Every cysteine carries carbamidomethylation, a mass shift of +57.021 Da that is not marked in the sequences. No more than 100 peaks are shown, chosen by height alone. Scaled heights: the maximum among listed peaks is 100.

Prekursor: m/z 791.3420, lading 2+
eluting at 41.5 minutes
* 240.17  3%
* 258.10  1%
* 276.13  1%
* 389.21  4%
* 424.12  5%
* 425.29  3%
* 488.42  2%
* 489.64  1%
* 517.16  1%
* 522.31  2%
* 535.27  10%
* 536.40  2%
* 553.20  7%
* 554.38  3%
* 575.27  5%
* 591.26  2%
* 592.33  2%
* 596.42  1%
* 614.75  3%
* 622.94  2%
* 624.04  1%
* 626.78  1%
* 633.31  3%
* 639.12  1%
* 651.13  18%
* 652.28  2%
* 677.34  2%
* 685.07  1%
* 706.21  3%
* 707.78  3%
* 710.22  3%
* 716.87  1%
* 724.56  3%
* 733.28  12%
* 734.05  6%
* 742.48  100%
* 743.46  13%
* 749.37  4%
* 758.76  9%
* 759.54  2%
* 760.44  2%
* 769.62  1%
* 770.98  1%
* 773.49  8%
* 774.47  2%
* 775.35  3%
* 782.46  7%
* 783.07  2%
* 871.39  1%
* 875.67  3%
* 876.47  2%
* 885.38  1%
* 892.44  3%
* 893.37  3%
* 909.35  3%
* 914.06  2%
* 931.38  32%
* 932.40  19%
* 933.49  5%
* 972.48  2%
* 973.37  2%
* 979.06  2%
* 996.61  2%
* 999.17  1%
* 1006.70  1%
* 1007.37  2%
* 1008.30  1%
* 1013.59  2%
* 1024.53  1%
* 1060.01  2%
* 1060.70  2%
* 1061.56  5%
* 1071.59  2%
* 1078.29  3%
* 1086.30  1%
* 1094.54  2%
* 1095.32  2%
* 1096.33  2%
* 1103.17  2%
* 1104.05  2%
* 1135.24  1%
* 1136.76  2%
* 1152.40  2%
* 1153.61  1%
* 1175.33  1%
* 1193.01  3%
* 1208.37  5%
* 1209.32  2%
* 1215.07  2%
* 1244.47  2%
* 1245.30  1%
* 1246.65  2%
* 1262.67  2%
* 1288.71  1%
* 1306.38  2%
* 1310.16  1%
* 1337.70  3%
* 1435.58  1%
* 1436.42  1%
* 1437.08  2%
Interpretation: (pyro)-QKS(ph)DEPQMSVLEK
Posterior probability: 0.90
Elemental formula: C63H105N16O27PS
Calculated monoisotopic mass: 1580.6793 Da
Mass error: -6.3 ppm
Intensity explained: 53%
Cleavages seen: 6 of 12
Source protein: Germ cell nuclear acidic protein (Gcna, A0A1D9BZF0)
Position in protein: 126-138
Neutral mass: 1580.669 Da
Matched peaks:
488.42 y4
575.27 y5 +S
706.21 y6 +M
931.38 y8 +PQ
240.17 b2 +(pyro)-QK
651.13 b5 +S(ph)DE
1306.38 b11
424.12 b4-H3PO4
553.20 b5-H3PO4
633.31 b5-H2O
909.35 b8-H3PO4
1095.32 b10-H3PO4
1208.37 b11-H3PO4
1337.70 b12-H3PO4
742.48 parent-H3PO4²⁺
782.46 parent-H2O²⁺
554.38 b5-H3PO4 13C
652.28 b5 13C
932.40 y8 13C
1096.33 b10-H3PO4 13C
1209.32 b11-H3PO4 13C

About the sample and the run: Taxon: Mus musculus. Conditions of this sample: run type: fraction series; material: testis; extract: phosphopeptides, SCX-IMAC enrichment; fraction: 4. Enzymatic digestion was performed using trypsin. Fragmentation: CID; instrument: LTQ Orbitrap. The fragment scans are low resolution (about ±0.5 m/z).